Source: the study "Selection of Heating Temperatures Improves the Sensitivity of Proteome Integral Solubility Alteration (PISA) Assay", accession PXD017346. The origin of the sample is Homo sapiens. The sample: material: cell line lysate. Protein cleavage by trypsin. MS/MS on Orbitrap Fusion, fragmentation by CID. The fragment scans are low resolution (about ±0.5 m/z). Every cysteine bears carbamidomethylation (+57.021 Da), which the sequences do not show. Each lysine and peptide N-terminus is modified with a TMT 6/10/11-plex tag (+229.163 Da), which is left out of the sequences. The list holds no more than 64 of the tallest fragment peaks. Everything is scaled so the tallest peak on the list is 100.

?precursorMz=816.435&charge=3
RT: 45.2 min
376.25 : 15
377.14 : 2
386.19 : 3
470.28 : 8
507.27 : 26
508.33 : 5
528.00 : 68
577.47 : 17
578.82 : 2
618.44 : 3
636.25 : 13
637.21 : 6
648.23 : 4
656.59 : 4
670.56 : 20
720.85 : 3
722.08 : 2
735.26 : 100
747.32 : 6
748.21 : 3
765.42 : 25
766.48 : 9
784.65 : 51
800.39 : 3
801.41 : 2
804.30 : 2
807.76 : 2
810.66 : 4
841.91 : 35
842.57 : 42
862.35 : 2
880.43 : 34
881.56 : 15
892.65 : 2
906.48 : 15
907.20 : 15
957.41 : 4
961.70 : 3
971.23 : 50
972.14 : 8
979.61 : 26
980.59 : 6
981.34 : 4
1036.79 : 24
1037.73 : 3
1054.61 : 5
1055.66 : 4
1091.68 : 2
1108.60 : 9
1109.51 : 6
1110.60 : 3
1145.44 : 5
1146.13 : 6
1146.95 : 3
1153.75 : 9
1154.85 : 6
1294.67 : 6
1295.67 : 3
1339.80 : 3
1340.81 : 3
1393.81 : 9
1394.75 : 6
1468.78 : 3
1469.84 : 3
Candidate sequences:
#1 RPLTLEDVWEVDEEMK, very high
Explained intensity: 84%; Cleavages seen: 11 of 15; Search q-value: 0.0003; Measured neutral mass: 2446.283 Da; Order not fixed by the main ion series: P2-E6
Peak labels: y1 at 376.25, y1 M+1 at 377.14, b1 at 386.19, b6++ at 470.28, y2 at 507.27, y2 M+1 at 508.33, b7++ at 528.00, b8++ at 577.47, y3-H2O at 618.44, y3 at 636.25, y3 M+1 at 637.21, b9++ at 670.56, b10++ at 735.26, y4-H2O at 747.32, y4-H2O M+1 at 748.21, y4 at 765.42, y4 M+1 at 766.48, b11++ at 784.65, b12++ at 841.91, y5-H2O at 862.35, y5 at 880.43, y5 M+1 at 881.56, b13++ at 906.48, b14++ at 971.23, y6 at 979.61, y6 M+1 at 980.59, b15++ at 1036.79, b7 at 1054.61, b7 M+1 at 1055.66, y7 at 1108.60, y7 M+1 at 1109.51, b8 at 1153.75, b8 M+1 at 1154.85, y8 at 1294.67, y8 M+1 at 1295.67, b9 at 1339.80, b9 M+1 at 1340.81, y9 at 1393.81, y9 M+1 at 1394.75, b10 at 1468.78, b10 M+1 at 1469.84